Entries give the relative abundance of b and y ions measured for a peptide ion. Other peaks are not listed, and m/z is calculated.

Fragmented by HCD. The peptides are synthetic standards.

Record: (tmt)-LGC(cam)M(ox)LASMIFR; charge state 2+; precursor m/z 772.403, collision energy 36
175.119	100	y(1)
322.187	20	y(2)
343.254	71	b(1)
400.276	24	b(2)
435.271	6	y(3)
560.306	29	b(3)
566.312	14	y(4)
653.344	24	y(5)
707.342	22	b(4)
724.381	31	y(6)
820.426	16	b(5)
837.465	35	y(7)
891.463	16	b(6)
978.495	31	b(7)
1109.536	33	b(8)
1201.553	20	y(10)
1222.620	18	b(9)
1369.688	8	b(10)

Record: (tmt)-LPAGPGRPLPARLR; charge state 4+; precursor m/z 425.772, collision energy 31
175.119	24	y(1)
222.656	2	y(3)²⁺
274.848	1	y(7)³⁺
288.203	5	y(2)
306.701	7	y(5)²⁺
343.254	78	b(1)
378.240	6	y(10)³⁺
397.247	5	y(11)³⁺
411.769	36	y(7)²⁺
420.926	2	y(12)³⁺
439.774	16	b(7)²⁺
444.304	4	y(3)
453.277	100	y(13)³⁺
471.628	18	b(12)³⁺
488.301	2	b(8)²⁺
509.322	4	b(13)³⁺
511.344	21	b(3)
518.330	3	y(9)²⁺
544.843	23	b(9)²⁺
566.857	7	y(10)²⁺
568.366	36	b(4)
595.367	27	y(11)²⁺
612.394	7	y(5)
628.887	2	b(11)²⁺
630.886	15	y(12)²⁺
679.412	28	y(13)²⁺
722.440	3	b(6)
822.531	3	y(7)

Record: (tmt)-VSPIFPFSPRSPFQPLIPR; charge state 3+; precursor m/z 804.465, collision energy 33
175.119	10	y(1)
272.172	40	y(2)
329.239	82	b(1)
416.271	52	b(2)
595.393	22	y(5)
626.407	33	b(4)
654.383	17	y(11)²⁺
679.395	34	b(10)²⁺
697.899	6	y(12)²⁺
722.911	20	b(11)²⁺
773.476	73	b(5)
819.959	36	y(14)²⁺
844.972	13	b(13)²⁺
893.494	17	y(15)²⁺
909.001	52	b(14)²⁺
967.572	24	y(8)
998.562	66	y(17)²⁺
1014.069	37	b(16)²⁺
1017.597	6	b(7)
1042.078	100	y(18)²⁺
1054.604	18	y(9)
1070.611	36	b(17)²⁺
1104.629	12	b(8)

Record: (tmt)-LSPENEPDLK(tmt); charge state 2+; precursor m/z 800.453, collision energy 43
343.254	100	b(1)
376.276	53	y(1)
430.286	59	b(2)
489.360	74	y(2)
604.387	5	y(3)
656.382	11	b(4)
701.440	41	y(4)
770.425	12	b(5)
830.482	3	y(5)
899.467	6	b(6)
944.525	3	y(6)
1111.547	5	b(8)
1170.620	3	y(8)

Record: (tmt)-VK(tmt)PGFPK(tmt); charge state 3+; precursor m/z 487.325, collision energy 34
237.168	10	y(2)²⁺
329.239	31	b(1)
343.752	80	b(2)²⁺
376.276	11	y(1)
387.739	5	y(5)²⁺
392.278	2	b(3)²⁺
420.789	21	b(4)²⁺
473.328	100	y(2)
494.323	65	b(5)²⁺
566.368	59	y(6)²⁺
620.397	8	y(3)
677.418	10	y(4)
686.497	11	b(2)
774.471	68	y(5)
840.571	2	b(4)
987.639	8	b(5)

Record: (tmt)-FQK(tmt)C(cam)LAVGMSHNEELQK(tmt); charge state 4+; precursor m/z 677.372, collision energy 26
376.276	24	y(1)
495.277	7	y(6)²⁺
504.334	44	y(2)
563.806	7	y(7)²⁺
568.339	4	b(5)²⁺
573.314	11	b(11)³⁺
603.857	4	b(6)²⁺
607.322	6	y(8)²⁺
611.329	50	b(12)³⁺
617.418	33	y(3)
653.391	7	b(7)²⁺
654.343	80	b(13)³⁺
681.902	4	b(8)²⁺
697.357	100	b(14)³⁺
701.353	4	y(10)²⁺
734.731	2	y(15)³⁺
735.052	50	b(15)³⁺
746.461	22	y(4)
750.888	2	y(11)²⁺
777.417	2	y(16)³⁺
777.738	17	b(16)³⁺
786.406	2	y(12)²⁺
790.938	17	b(10)²⁺
859.468	7	b(11)²⁺
875.504	13	y(5)
989.547	6	y(6)

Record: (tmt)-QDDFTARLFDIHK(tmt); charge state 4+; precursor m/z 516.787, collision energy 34
120.081	4	immonium F
257.171	65	y(2)²⁺
313.713	59	y(3)²⁺
358.229	1	b(1)
376.276	37	y(1)
473.256	5	b(2)
492.956	11	y(10)³⁺
513.335	11	y(2)
531.298	2	y(11)³⁺
532.272	2	b(7)²⁺
563.625	1	b(12)³⁺
569.640	3	y(12)³⁺
588.283	13	b(3)
588.814	1	b(8)²⁺
614.872	1	y(8)²⁺
662.348	2	b(9)²⁺
665.396	2	y(9)²⁺
719.862	100	b(10)²⁺
735.351	2	b(4)
776.404	11	b(11)²⁺